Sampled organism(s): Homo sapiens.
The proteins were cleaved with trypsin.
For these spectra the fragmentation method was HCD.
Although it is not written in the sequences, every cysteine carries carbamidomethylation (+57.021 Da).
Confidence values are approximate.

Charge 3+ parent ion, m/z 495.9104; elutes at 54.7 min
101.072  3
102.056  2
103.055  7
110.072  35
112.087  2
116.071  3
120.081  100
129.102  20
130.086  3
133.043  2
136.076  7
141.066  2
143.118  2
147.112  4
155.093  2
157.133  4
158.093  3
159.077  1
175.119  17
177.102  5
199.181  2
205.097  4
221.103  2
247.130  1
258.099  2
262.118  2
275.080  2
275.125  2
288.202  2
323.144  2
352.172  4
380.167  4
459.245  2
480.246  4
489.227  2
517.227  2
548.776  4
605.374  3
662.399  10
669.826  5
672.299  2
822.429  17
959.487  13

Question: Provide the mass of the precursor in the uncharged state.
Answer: 1484.709 Da; that is (m/z − 1.00728) times 3.

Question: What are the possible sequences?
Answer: FGGQHHCGGFLLR, 99%

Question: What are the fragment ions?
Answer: 101.07 -> Q immonium, 110.07 -> H immonium, 112.09 -> R-17 immonium, 120.08 -> F immonium, 133.04 -> C(cam) immonium, 158.09 -> y1-17, 175.12 -> y1, 177.10 -> a2, 205.10 -> b2, 247.13 -> internal-HH-28, 262.12 -> b3, 275.08 -> internal-CGG, 275.13 -> internal-HH, 288.20 -> y2, 323.14 -> internal-GQH, 380.17 -> internal-GGQH, 480.25 -> y8^2, 548.78 -> y9^2, 605.37 -> y5, 662.40 -> y6, 669.83 -> y12^2, 822.43 -> y7, 959.49 -> y8

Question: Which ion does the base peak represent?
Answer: The signal at m/z 120.081 is annotated F immonium: the immonium ion of phenylalanine.